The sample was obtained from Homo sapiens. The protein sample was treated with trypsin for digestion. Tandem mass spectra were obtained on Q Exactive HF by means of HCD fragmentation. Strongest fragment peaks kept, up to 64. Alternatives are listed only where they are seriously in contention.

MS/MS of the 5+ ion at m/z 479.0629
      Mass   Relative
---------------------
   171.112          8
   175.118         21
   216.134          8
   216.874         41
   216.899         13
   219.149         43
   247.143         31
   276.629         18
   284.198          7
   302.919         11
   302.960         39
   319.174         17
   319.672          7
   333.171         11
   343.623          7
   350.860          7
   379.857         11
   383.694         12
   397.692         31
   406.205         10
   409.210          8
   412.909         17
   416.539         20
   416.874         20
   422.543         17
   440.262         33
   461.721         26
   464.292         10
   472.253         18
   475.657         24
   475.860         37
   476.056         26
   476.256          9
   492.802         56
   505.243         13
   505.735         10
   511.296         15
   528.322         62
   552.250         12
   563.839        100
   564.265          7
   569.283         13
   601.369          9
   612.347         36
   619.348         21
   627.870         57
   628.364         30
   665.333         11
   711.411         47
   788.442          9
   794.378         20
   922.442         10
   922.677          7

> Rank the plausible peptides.
HREELEQSKQAAGGLRAELLR
Assignment confidence: 99%

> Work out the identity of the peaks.
171.11 is internal GL; 175.12 is y1+; 216.13 is internal SK; 276.63 is b4++; 333.17 is b5++; 379.86 is b9+++; 397.69 is b6++; 422.54 is b10+++; 461.72 is b7++; 464.29 is y8++; 472.25 is internal QSKQ; 475.66 is parent-NH3^5; 475.86 is parent-NH3^5 13C; 476.06 is parent-NH3^5 13C2; 476.26 is parent-NH3^5 13C3; 492.80 is y9++; 505.24 is b8++; 528.32 is y10++; 552.25 is b4+; 563.84 is y11++; 569.28 is b9++; 601.37 is y5+; 619.35 is y12-NH3++; 627.87 is y12++; 665.33 is b5+; 794.38 is b6+; 922.44 is b7+

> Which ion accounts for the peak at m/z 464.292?
The identity of the m/z 464.292 peak is y8++: the last 8 residues (GLRAELLR), charge 2+.

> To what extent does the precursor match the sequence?
The error is +0.1 ppm, given a calculated m/z of 479.0628.

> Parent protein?
Nuclear mitotic apparatus protein 1 (NUMA1, Q14980), residues 1381 to 1401.

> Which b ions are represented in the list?
b4, b5, b6, b7, b8, b9 and b10.